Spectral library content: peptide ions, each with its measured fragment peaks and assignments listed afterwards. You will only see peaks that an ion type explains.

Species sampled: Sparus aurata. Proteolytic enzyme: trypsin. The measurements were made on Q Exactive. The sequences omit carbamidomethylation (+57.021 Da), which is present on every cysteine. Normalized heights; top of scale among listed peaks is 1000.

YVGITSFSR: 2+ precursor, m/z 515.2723
72.081=631 "Imm-V"
74.060=87 "Imm-T"
86.096=931 "Imm-L/I"
120.080=432 "Imm-F"
136.075=1000 "Imm-Y"
143.117=72 "int(GI-CO)"
171.112=41 "int(GI)"
175.118=179 "y(1)"
235.142=864 "a(2)"
263.137=194 "b(2)"
320.158=131 "b(3)"
496.250=66 "y(4)"
597.295=246 "y(5)"
767.399=758 "y(7)"
866.467=57 "y(8)"
Conf.: near certain

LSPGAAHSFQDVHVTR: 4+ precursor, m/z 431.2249
120.081=1000 "Imm-F"
155.081=240 "int(PG)"
173.128=697 "a(2)"
175.118=453 "y(1)"
201.123=502 "b(2)"
226.118=596 "int(PGA)"
237.134=214 "int(VH)"
256.650=685 "y(4)++"
276.166=267 "y(2)"
306.184=441 "y(5)++"
375.234=664 "y(3)"
475.571=205 "y(13)+++"
507.922=225 "y(14)+++"
512.292=586 "y(4)"
611.360=268 "y(5)"
613.306=164 "y(10)++"
726.387=273 "y(6)"
854.444=201 "y(7)"
1001.513=161 "y(8)"
1088.545=299 "y(9)"
Conf.: near certain

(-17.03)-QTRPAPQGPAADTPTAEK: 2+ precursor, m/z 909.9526
129.101=223 "y(1)-H2O"
130.086=121 "y(1)-NH3"
147.112=303 "y(1)"
258.143=230 "y(2)-H2O"
276.154=277 "y(2)"
347.191=286 "y(3)"
399.185=124 "int(PTAE)"
529.769=128 "b(11)++"
537.274=325 "b(5)"
545.291=513 "y(5)"
637.805=210 "b(13)++"
646.336=505 "y(6)"
762.387=353 "b(7)"
819.409=240 "b(8)"
900.939=217 "prec-H2O++"
901.440=335 "prec-NH3++"
987.494=189 "b(10)"
1057.509=113 "y(11)"
1058.529=178 "b(11)"
1173.558=1000 "b(12)"
1274.609=724 "b(13)"
1472.705=118 "b(15)"
1672.771=199 "b(17)"
Conf.: near certain

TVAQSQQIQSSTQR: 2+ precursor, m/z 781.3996
173.128=1000 "a(2)"
175.118=221 "y(1)"
200.102=158 "int(AQ)"
201.122=619 "b(2)"
216.097=177 "int(QS)"
254.149=106 "b(3)-H2O"
303.178=99 "y(2)"
344.154=117 "int(QSQ)"
400.218=118 "b(4)"
404.223=119 "y(3)"
491.254=171 "y(4)"
578.287=604 "y(5)"
636.814=170 "y(11)-H2O++"
689.321=129 "y(6)-NH3"
706.343=767 "y(6)"
819.429=699 "y(7)"
947.489=411 "y(8)"
1058.523=140 "y(9)-NH3"
1075.545=367 "y(9)"
1162.579=897 "y(10)"
1273.615=127 "y(11)-NH3"
1290.642=131 "y(11)"
1361.672=212 "y(12)"
1362.677=217 "y(12) isotope"
Conf.: near certain

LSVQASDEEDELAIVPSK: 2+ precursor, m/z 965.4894
147.112=189 "y(1)"
173.127=68 "a(2)"
185.091=62 "int(PS)"
200.102=67 "int(QA)"
201.122=110 "b(2)"
228.133=183 "int(VQ)"
234.143=130 "y(2)"
282.179=130 "b(3)-H2O"
297.154=63 "int(SVQ-H2O)"
313.184=88 "y(3)-H2O"
315.165=56 "int(SVQ)"
331.195=1000 "y(3)"
386.202=63 "int(SVQA)"
428.248=60 "b(4)"
430.263=410 "y(4)"
499.283=48 "b(5)"
543.348=73 "y(5)"
614.384=72 "y(6)"
806.884=77 "y(15)-H2O++"
1431.677=261 "y(13)"
1502.716=172 "y(14)"
1613.739=54 "y(15)-NH3"
Conf.: near certain